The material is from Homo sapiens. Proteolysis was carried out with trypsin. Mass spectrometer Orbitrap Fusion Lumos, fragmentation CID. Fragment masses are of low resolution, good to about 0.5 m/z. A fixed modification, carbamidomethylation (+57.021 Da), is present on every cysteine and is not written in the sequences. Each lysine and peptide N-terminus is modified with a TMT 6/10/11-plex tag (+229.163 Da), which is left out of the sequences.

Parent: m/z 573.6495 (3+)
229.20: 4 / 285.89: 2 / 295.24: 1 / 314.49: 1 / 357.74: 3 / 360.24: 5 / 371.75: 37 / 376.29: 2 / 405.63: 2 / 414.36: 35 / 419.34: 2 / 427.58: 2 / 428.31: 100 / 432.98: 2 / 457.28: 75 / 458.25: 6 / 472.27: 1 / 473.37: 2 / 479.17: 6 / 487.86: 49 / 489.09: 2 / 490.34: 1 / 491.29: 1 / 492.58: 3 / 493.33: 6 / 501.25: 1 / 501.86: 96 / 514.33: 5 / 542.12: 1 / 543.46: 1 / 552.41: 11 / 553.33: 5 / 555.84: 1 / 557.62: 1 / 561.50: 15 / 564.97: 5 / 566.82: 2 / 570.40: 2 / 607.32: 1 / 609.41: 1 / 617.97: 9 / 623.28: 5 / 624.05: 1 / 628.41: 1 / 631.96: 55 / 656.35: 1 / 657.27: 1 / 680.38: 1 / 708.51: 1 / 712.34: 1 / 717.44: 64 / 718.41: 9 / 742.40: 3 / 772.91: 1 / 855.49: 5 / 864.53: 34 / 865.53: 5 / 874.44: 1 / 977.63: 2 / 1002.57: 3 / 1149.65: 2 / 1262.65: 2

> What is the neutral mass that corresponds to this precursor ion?
The m/z less the proton mass (1.00728), all multiplied by 3, is 1717.927 Da.

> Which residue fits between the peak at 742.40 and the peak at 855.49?
A gap of 113.09 fits leucine or isoleucine (L/I), residue mass 113.08.

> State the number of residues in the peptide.
Its length is 14 residues.

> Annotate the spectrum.
360.24,y4+
371.75,b5++
428.31,b6++
457.28,y5+
458.25,y5+ isotope
501.86,b7++
514.33,b2+
552.41,y6-H2O+
631.96,b9++
717.44,y7+
718.41,y7+ isotope
742.40,b5+
855.49,b6+
864.53,y8+
865.53,y8+ isotope
977.63,y9+
1002.57,b7+
1149.65,b8+

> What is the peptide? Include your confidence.
FHGGNLFFLPGGAR (prob. 99%)